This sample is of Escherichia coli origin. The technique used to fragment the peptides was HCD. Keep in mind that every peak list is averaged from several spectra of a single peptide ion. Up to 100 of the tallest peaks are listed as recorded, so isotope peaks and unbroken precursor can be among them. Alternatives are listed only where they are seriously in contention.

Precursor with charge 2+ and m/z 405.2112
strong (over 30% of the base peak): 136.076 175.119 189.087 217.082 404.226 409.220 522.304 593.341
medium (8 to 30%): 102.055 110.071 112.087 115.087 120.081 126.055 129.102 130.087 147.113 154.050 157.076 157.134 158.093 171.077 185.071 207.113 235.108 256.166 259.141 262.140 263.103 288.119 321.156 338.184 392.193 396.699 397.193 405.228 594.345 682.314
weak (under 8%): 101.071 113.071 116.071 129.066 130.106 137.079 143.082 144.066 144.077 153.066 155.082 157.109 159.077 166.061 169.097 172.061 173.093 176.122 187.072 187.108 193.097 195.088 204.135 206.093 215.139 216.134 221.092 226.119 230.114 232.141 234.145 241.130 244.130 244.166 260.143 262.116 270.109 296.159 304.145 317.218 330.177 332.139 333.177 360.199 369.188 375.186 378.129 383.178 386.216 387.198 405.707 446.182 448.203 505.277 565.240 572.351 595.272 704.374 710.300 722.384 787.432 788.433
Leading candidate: SEALAYR (very high)
Molecular formula: C35H56N10O12; Protein: 3-dehydroquinate dehydratase (aroD, P05194); Residues: 32-38; Taxon: Escherichia coli
Ions assigned: {"102.06": "imm E", "112.09": "imm R-NH3", "136.08": "imm Y", "137.08": "imm Y 13C", "157.11": "y(1)-H2O", "158.09": "y(1)-NH3", "175.12": "y(1)", "176.12": "y(1) 13C", "189.09": "a(2)", "207.11": "int. AY-CO", "217.08": "b(2)", "235.11": "int. AY", "256.17": "int. ALA", "270.11": "b(3)-H2O", "288.12": "b(3)", "321.16": "y(2)-NH3", "338.18": "y(2)", "392.19": "y(3)-NH3", "396.70": "precursor-NH3²⁺", "409.22": "y(3)", "505.28": "y(4)-NH3", "522.30": "y(4)", "593.34": "y(5)", "594.35": "y(5) 13C", "704.37": "y(6)-H2O", "722.38": "y(6)"}